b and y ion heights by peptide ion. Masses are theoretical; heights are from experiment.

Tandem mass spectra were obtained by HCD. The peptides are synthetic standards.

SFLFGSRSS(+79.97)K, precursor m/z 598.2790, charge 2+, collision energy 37
147.113[34] = y1
235.108[100] = b2
348.192[17] = b3
398.211[7] = b7²⁺
961.450[3] = y8

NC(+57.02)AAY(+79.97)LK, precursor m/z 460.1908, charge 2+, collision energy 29
147.113[31] = y1
260.197[32] = y2
275.081[30] = b2
346.118[10] = b3
403.169[13] = y6²⁺
503.227[35] = y3
574.264[89] = y4
645.301[100] = y5
660.185[4] = b5
805.331[13] = y6

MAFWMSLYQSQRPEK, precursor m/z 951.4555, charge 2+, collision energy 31
147.113[10] = y1
203.085[36] = b2
350.153[60] = b3
373.208[19] = y3
518.265[2] = y8²⁺
529.309[13] = y4
536.233[22] = b4
618.323[8] = y10²⁺
657.368[8] = y5
667.273[6] = b5
683.843[11] = y11²⁺
744.400[33] = y6
754.305[4] = b6
776.882[20] = y12²⁺
850.417[14] = y13²⁺
867.389[2] = b7
872.458[36] = y7
885.935[6] = y14²⁺
1035.522[69] = y8
1148.606[32] = y9
1235.638[100] = y10
1366.678[61] = y11
1529.703[5] = b12
1552.758[25] = y12

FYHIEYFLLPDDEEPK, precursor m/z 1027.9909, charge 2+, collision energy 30
147.113[4] = y1
244.166[48] = y2
311.139[2] = b2
373.208[3] = y3
448.198[100] = b3
502.251[11] = y4
561.282[18] = b4
617.278[12] = y5
690.325[29] = b5
732.305[2] = y6
804.396[1] = y13²⁺
829.357[72] = y7
853.388[19] = b6
872.925[12] = y14²⁺
942.441[20] = y8
1000.456[18] = b7
1055.526[15] = y9
1113.540[17] = b8
1202.594[15] = y10
1226.625[11] = b9
1365.657[13] = y11
1494.700[16] = y12
1607.784[8] = y13

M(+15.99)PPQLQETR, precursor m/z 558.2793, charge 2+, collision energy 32
175.119[7] = y1
245.095[12] = b2
276.167[20] = y2
342.148[2] = b3
405.209[5] = y3
436.235[53] = y7²⁺
484.762[44] = y8²⁺
533.268[16] = y4
646.352[25] = y5
774.410[21] = y6
871.463[100] = y7
968.516[17] = y8